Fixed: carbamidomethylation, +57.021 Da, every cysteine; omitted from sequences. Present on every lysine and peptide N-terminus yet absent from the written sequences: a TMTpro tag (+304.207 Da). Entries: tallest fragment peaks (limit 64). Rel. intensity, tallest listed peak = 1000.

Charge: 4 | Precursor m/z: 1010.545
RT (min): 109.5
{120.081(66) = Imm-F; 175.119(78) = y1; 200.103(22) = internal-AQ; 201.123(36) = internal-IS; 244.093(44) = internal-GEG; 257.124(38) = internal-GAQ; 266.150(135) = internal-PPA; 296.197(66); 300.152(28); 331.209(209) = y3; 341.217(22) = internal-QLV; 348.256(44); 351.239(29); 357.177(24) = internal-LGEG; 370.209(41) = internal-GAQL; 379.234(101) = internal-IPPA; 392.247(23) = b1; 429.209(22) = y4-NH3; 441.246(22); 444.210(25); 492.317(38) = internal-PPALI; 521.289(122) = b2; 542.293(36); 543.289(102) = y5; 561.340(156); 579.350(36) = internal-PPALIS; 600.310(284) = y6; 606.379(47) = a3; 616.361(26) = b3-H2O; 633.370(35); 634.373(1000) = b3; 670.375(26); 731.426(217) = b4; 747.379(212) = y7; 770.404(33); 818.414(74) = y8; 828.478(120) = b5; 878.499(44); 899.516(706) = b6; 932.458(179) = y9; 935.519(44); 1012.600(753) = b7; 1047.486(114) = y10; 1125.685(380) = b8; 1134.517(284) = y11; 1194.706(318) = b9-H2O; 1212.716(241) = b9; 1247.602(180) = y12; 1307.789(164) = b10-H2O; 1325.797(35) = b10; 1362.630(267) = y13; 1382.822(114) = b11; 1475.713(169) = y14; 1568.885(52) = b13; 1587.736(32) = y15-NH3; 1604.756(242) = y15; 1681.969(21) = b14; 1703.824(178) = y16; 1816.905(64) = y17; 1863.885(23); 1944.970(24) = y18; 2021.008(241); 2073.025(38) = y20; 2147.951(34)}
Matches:
  SEIPPALISLGEGLITAGAQLVELDLSDNAFGPDGVR (confidence 0.99)
Modified residues: only the fixed ones | Chemical formula: C173[13C]7H293N43[15N]2O59 | Theoretical neutral mass: 4038.1486 Da | Explained intensity: 90% | Backbone bonds with an ion: 30 of 36 | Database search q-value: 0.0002 | Residues the ladder does not order: E12-G13, I15-A17, G18-A19, P33-D34, G35-V36

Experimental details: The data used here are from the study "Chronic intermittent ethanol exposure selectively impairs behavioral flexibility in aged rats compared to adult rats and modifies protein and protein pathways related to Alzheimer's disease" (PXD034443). Derived from Rattus norvegicus. Recorded for this sample: material: hippocampus; time: aged (70 weeks old at start); tmt mix: ethanol gavage and water gavage rats; fraction: 10. The digesting enzyme was trypsin. Instrument of acquisition: Q Exactive HF.